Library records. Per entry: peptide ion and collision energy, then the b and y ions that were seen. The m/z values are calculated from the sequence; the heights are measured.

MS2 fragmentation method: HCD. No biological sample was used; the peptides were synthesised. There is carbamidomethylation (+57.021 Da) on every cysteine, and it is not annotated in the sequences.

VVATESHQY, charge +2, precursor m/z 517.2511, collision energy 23
- 934.427, int 7 <y8>
- 852.421, int 1 <b8>
- 835.358, int 100 <y7>
- 764.321, int 18 <y6>
- 724.362, int 1 <b7>
- 663.273, int 6 <y5>
- 534.231, int 6 <y4>
- 500.271, int 1 <b5>
- 467.717, int 3 <y8^2>
- 447.199, int 1 <y3>
- 426.714, int 1 <b8^2>
- 418.183, int 4 <y7^2>
- 382.664, int 1 <y6^2>
- 371.229, int 2 <b4>
- 310.140, int 1 <y2>
- 270.181, int 9 <b3>
- 199.144, int 48 <b2>
- 182.081, int 1 <y1>

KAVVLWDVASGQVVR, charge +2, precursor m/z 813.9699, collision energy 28
- 1498.838, int 3 <y14>
- 1427.801, int 6 <y13>
- 1328.732, int 23 <y12>
- 1229.664, int 53 <y11>
- 1116.580, int 100 <y10>
- 1069.604, int 3 <b10>
- 982.572, int 7 <b9>
- 930.500, int 61 <y9>
- 911.535, int 13 <b8>
- 815.473, int 36 <y8>
- 812.466, int 15 <b7>
- 716.405, int 38 <y7>
- 714.404, int 2 <y13^2>
- 697.440, int 24 <b6>
- 645.368, int 24 <y6>
- 615.336, int 2 <y11^2>
- 558.336, int 12 <y5>
- 511.360, int 59 <b5>
- 501.314, int 3 <y4>
- 398.276, int 50 <b4>
- 299.208, int 32 <b3>
- 274.187, int 4 <y2>
- 200.139, int 8 <b2>
- 175.119, int 15 <y1>

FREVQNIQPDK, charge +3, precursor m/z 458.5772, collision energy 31
- 887.473, int 7 <b7>
- 774.389, int 52 <b6>
- 714.378, int 18 <y6>
- 660.346, int 30 <b5>
- 600.335, int 12 <y5>
- 535.777, int 5 <y9^2>
- 532.288, int 43 <b4>
- 487.251, int 14 <y4>
- 444.240, int 9 <b7^2>
- 433.219, int 23 <b3>
- 421.722, int 11 <y7^2>
- 387.698, int 8 <b6^2>
- 359.193, int 100 <y3>
- 330.677, int 16 <b5^2>
- 304.177, int 6 <b2>
- 300.671, int 5 <y5^2>
- 262.140, int 20 <y2>
- 244.129, int 5 <y4^2>
- 217.113, int 2 <b3^2>
- 147.113, int 35 <y1>

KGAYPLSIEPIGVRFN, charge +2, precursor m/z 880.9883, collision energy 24
- 1341.753, int 50 <y12>
- 1169.656, int 7 <b11>
- 1131.616, int 15 <y10>
- 1044.584, int 12 <y9>
- 959.520, int 25 <b9>
- 931.500, int 24 <y8>
- 830.477, int 15 <b8>
- 816.941, int 10 <y15^2>
- 814.962, int 13 <b15^2>
- 802.457, int 44 <y7>
- 752.912, int 7 <y13^2>
- 741.427, int 16 <b14^2>
- 717.393, int 8 <b7>
- 671.380, int 18 <y12^2>
- 630.361, int 13 <b6>
- 592.320, int 8 <y5>
- 517.277, int 6 <b5>
- 436.230, int 8 <y3>
- 420.224, int 100 <b4>
- 280.129, int 4 <y2>
- 257.161, int 8 <b3>
- 186.124, int 4 <b2>

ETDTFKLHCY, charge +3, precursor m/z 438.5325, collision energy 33
- 968.466, int 11 <y7>
- 867.418, int 34 <y6>
- 720.350, int 70 <y5>
- 592.774, int 14 <y9^2>
- 592.255, int 41 <y4>
- 542.250, int 54 <y8^2>
- 484.737, int 45 <y7^2>
- 479.171, int 62 <y3>
- 434.213, int 44 <y6^2>
- 360.679, int 12 <y5^2>
- 342.112, int 100 <y2>
- 182.081, int 50 <y1>